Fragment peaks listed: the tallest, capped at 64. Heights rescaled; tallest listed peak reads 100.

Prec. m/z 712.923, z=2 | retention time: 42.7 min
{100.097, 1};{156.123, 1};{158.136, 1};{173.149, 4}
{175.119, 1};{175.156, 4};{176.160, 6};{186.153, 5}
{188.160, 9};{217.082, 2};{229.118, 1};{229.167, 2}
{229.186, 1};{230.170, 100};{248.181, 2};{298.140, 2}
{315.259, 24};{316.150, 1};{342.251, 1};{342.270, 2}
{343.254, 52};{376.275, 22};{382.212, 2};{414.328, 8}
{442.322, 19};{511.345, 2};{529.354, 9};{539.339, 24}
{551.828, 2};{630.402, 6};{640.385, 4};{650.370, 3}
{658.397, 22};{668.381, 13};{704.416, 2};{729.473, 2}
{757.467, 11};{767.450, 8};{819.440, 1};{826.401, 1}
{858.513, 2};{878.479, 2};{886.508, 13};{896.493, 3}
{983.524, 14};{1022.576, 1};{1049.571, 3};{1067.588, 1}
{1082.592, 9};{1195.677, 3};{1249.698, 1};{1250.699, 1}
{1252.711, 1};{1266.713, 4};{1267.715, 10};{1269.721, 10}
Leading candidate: [TMT6plex]-LVSEVEYK[TMT6plex] - confident
PTMs: a TMT 6/10/11-plex tag on the N-terminus and a TMT 6/10/11-plex tag on K8
Chemical formula: C60[13C]8H111N11[15N]2O19
Monoisotopic mass: 1423.8328 Da
Bond coverage: 7 of 7
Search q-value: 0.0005
Organism: Mus musculus
Matched peaks: cleaved tag at 230.170; b1 at 343.254; a1 at 315.259; y2 at 539.339; b4 at 658.397; y1 at 376.275; b2 at 442.322; y6 at 983.524; y3 at 668.381; b6 at 886.508; b5 at 757.467; y7 at 1082.592; b3 at 529.354; a2 at 414.328; y4 at 767.450; a4 at 630.402; b4-H2O at 640.385; b7 at 1049.571; y5 at 896.493; y3-H2O at 650.370; a5 at 729.473; b3-H2O at 511.345; parent-NH3²⁺ at 704.416; int SE at 217.082; int VSE-H2O at 298.140; a6 at 858.513; y5-H2O at 878.479; int VSE at 316.150; int EV at 229.118

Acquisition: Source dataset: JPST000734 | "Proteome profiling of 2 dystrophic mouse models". The sample material stems from Mus musculus. Conditions of this sample: strain: C57BL/6 background; material: tibialis anterior muscle; health: mixed: healthy and Duchenne muscular dystrophy models; multiplexed genotypes: wild type, mdx, mdx52 (3 mice each); fraction: IEF fraction 57. Digestion enzyme: trypsin. For these measurements the instrument was Q Exactive and fragmentation was done by HCD.